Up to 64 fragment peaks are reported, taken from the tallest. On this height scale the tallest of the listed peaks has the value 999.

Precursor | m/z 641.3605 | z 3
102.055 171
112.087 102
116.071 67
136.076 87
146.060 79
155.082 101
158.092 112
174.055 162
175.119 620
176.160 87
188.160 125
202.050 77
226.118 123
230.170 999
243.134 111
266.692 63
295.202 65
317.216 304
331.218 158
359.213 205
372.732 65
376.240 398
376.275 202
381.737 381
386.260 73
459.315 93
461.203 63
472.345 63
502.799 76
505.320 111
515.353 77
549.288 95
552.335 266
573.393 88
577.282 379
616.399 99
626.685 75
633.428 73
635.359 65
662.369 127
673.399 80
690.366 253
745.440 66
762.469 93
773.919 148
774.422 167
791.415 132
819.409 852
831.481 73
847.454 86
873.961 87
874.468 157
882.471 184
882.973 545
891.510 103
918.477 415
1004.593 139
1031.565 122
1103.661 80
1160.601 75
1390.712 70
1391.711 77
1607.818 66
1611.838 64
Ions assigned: imm E 102.06 | imm R-NH3 112.09 | y1-NH3 158.09 | y1 175.12 | cleaved tag 230.17 | int(LE) 243.13 | y2²⁺ 266.69 | y3²⁺ 317.22 | a1 331.22 | b1 359.21 | y4-H2O²⁺ 372.73 | y4²⁺ 381.74 | int(TK(+229.16)) 459.32 | int(W(+31.99)LE) 461.20 | y6²⁺ 502.80 | y2-NH3 515.35 | a2 549.29 | y7²⁺ 552.34 | b2 577.28 | y3-NH3 616.40 | y3 633.43 | precursor-H2O³⁺ 635.36 | a3 662.37 | y9²⁺ 673.40 | b3 690.37 | y4-NH3 745.44 | y4 762.47 | y10-NH3²⁺ 773.92 | y10-NH3²⁺ M+1 774.42 | a4 791.42 | b4 819.41 | y5 891.51 | b5 918.48 | y6 1004.59 | b6 1031.57 | y7 1103.66 | b7 1160.60
Best hit: (+229.16)-EW(+31.99)LEVLEETK(+229.16)R
Confidence in the match: 0.90
Molecular formula: C80[13C]8H142N18[15N]2O27
Calculated mass: 1921.0562 Da
Precursor error: +1.8 ppm
Cleavages seen: 10 of 10
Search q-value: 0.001
Protein match: Exocyst complex component 8 (Exoc8, Q6PGF7)
Order not shown by the fragments: none

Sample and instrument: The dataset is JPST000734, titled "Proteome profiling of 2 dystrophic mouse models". The biological source of the sample is Mus musculus. Proteolysis: trypsin. Run on Q Exactive, fragmented with HCD.